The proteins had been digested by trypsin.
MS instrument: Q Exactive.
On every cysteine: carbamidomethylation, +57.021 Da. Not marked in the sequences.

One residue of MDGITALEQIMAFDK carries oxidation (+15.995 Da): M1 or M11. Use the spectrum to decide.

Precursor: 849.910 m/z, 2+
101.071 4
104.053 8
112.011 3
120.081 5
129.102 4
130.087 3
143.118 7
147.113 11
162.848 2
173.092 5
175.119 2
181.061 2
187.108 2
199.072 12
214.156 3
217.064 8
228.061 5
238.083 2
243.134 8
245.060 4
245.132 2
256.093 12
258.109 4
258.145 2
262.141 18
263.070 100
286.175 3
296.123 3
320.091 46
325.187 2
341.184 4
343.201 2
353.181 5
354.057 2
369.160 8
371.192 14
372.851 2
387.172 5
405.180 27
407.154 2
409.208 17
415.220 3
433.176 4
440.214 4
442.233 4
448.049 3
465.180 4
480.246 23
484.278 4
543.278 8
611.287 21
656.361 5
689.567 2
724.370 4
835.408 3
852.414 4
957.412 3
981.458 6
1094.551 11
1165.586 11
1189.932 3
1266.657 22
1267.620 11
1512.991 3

The residue carrying it is M1: M(+15.99)DGITALEQIMAFDK. Fits M1, not M11: b_2 at 263.070, b_3 at 320.091 and y_11 at 1266.657.

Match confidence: 99%
Fragment annotation: Q immonium at 101.071; M immonium at 104.053; F immonium at 120.081; y_1-H2O at 129.102; y_1-NH3 at 130.087; y_1 at 147.113; internal TA at 173.092; b_2-CH4SO at 199.072; internal LE at 243.134; b_2-H2O at 245.060; internal IM at 245.132; b_3-CH4SO at 256.093; internal EQ at 258.109; y_2 at 262.141; b_2 at 263.070; internal ITA at 286.175; b_3 at 320.091; internal LEQ-H2O at 353.181; internal LEQ at 371.192; a_4 at 405.180; y_3 at 409.208; internal TALE at 415.220; b_4 at 433.176; internal ALEQ at 442.233; internal MAFD at 465.180; y_4 at 480.246; internal LEQI at 484.278; y_5 at 611.287; y_6 at 724.370; y_7-NH3 at 835.408; y_9 at 1094.551; y_10 at 1165.586; y_11 at 1266.657